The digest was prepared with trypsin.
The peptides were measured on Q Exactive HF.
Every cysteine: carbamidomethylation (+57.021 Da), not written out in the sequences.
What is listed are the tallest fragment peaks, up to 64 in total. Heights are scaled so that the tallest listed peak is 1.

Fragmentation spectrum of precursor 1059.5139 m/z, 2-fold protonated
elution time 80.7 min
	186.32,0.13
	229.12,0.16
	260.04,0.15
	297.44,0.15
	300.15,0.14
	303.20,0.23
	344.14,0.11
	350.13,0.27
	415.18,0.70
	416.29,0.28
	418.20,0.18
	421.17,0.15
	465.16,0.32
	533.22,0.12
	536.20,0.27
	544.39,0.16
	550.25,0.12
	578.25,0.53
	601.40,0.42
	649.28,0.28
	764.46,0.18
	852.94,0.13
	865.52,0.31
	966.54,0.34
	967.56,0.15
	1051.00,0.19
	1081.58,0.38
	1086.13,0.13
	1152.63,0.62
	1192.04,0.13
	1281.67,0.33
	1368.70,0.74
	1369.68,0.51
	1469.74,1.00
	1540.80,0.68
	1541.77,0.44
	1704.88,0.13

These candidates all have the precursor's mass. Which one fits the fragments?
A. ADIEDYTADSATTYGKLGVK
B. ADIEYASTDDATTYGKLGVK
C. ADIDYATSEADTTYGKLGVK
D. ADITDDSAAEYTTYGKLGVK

C, which is ADIDYATSEADTTYGKLGVK.

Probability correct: 99%
Fragment matches: 229.12 -> internal DI, 300.15 -> b3+, 303.20 -> y3+, 344.14 -> internal DID, 350.13 -> internal DYA, 415.18 -> b4+, 416.29 -> y4+, 544.39 -> y5+, 578.25 -> b5+, 601.40 -> y6+, 649.28 -> b6+, 764.46 -> y7+, 865.52 -> y8+, 966.54 -> y9+, 1051.00 -> prec-NH3++, 1081.58 -> y10+, 1152.63 -> y11+, 1281.67 -> y12+, 1368.70 -> y13+, 1469.74 -> y14+, 1540.80 -> y15+